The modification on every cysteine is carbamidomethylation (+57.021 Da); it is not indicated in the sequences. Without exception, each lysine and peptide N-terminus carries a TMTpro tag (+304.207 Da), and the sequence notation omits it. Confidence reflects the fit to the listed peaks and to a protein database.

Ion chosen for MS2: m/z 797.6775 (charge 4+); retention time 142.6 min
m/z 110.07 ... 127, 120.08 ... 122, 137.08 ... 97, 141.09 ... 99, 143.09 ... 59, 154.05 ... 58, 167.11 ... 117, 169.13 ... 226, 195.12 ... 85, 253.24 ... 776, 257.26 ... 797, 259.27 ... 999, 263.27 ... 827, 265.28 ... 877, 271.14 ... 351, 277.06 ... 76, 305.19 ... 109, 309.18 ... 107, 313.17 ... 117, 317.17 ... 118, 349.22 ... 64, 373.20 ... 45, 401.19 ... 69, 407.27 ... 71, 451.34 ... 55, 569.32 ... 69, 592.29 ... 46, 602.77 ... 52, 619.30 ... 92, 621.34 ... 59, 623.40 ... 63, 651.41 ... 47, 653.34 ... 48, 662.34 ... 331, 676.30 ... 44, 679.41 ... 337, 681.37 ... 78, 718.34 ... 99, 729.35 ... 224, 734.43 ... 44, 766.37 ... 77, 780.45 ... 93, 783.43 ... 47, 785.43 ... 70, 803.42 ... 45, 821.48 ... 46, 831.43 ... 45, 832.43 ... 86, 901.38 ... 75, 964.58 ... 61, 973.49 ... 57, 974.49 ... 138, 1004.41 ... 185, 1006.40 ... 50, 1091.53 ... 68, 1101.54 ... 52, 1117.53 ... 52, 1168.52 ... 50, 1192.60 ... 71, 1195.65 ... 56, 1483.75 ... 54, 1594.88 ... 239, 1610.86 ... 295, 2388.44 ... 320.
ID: NENPVDYTVQIPPSTTYAITPMK (good, 90%)
PTMs: only the fixed ones
Elemental formula: C131[13C]14H229N29[15N]4O44S
Theoretical neutral mass: 3186.6768 Da
Precursor error: +1.3 ppm
Bond coverage: 6 of 22
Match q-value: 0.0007
Measured neutral mass: 3186.681 Da
Order taken from the database: N1-N3, P4-D6, Y7-I11, P12-Y17, A18-I19, P21-K23
Annotated peaks: b3 = 662.34; y3 = 679.41; y4 = 780.45; y6 = 964.58; b6 = 973.49; y12 = 1610.86

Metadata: Taxonomy: Cricetulus griseus. Recorded for this sample: run type: fraction series; strain: CHO-K1 GS; material: cells; extract: tryptic peptides, high pH reversed-phase fraction; fraction: fraction 3. Proteins were subjected to digestion with trypsin. The instrument in this experiment was timsTOF Pro.